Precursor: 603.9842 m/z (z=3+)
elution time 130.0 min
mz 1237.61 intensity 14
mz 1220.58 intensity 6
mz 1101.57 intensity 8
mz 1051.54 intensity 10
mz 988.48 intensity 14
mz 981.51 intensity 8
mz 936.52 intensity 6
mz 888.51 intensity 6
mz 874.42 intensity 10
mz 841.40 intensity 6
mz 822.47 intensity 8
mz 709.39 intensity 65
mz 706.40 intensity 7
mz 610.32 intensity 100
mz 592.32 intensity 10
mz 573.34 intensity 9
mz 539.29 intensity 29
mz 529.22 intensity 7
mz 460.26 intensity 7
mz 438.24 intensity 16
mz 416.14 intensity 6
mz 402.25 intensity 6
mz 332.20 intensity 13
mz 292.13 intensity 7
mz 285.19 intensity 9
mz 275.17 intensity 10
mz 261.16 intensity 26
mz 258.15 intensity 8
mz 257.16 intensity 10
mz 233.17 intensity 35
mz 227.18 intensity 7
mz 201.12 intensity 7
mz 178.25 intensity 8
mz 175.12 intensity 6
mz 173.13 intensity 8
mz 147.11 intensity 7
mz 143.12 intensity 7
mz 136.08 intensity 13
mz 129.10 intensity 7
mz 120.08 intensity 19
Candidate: FLAAGLN(deam)ADNLVATYQK (95%)
Chemical formula: C82H128N20O26
Theoretical neutral mass: 1808.9309 Da
Precursor mass error: -0.1 ppm
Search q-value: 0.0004
Protein: Large ribosomal subunit protein uL18 (rpl-5, P49405)
Species: Caenorhabditis elegans
Peak labels: 120.08 immonium F | 129.10 y1-H2O | 136.08 immonium Y | 147.11 y1 | 233.17 a2 | 257.16 y2-H2O | 258.15 y2-NH3 | 261.16 b2 | 275.17 y2 | 292.13 int(YQ) | 332.20 b3 | 416.14 int(N(deam)ADN) | 438.24 y3 | 460.26 b5 | 539.29 y4 | 573.34 b6 | 610.32 y5 | 709.39 y6 | 822.47 y7 | 936.52 y8 | 988.48 b10 | 1051.54 y9 | 1101.57 b11 | 1220.58 y11-NH3 | 1237.61 y11

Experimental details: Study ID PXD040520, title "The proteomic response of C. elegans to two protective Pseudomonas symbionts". The sample material stems from Caenorhabditis elegans. Digestion: trypsin. Fragment spectra were generated by HCD and measured on Orbitrap Fusion Lumos.